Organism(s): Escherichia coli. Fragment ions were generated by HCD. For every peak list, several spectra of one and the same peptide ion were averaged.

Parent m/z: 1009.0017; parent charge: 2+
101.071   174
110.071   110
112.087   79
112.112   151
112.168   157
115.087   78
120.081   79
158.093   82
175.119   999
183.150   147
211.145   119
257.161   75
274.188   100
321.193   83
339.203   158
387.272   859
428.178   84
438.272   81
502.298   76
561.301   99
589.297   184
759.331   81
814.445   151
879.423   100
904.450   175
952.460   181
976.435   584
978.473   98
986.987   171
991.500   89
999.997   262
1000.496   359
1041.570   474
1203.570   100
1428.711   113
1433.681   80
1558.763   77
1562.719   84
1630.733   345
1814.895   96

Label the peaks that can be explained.
175.119 -> y1 +R, 274.188 -> y2 +V, 387.272 -> y3 +L, 502.298 -> y4 +D, 814.445 -> y7 +PSQ, 1041.570 -> y9 +VQ, 1428.711 -> y14, 952.460 -> y18^2, 211.145 -> b2 +LP, 339.203 -> b3 +Q, 438.272 -> b4 +V, 589.297 -> b5 +E[Cation:Na], 976.435 -> b10, 1203.570 -> b12 +VQ, 1630.733 -> b16, 158.093 -> y1-NH3, 257.161 -> y2-NH3, 1562.719 -> y15-NH3, 321.193 -> b3-H2O, 183.150 -> a2, 561.301 -> a5, 999.997 -> prec-H2O^2, 1000.496 -> prec-NH3^2, 428.178 -> internal PSQD, 101.071 -> immonium Q, 112.087 -> immonium R-NH3

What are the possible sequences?
LPQVEGTGGDVQPSQDLVR plus a sodium ion in place of a proton (+21.982 Da), site not determined [99%]

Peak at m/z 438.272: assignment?
The ion observed at m/z 438.272 is b4. It represents the first 4 residues (LPQV), charge 1+.

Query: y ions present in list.
y1, y2, y3, y4, y7, y9, y14 and y18.

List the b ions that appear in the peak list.
b2, b3, b4, b5, b10, b12 and b16.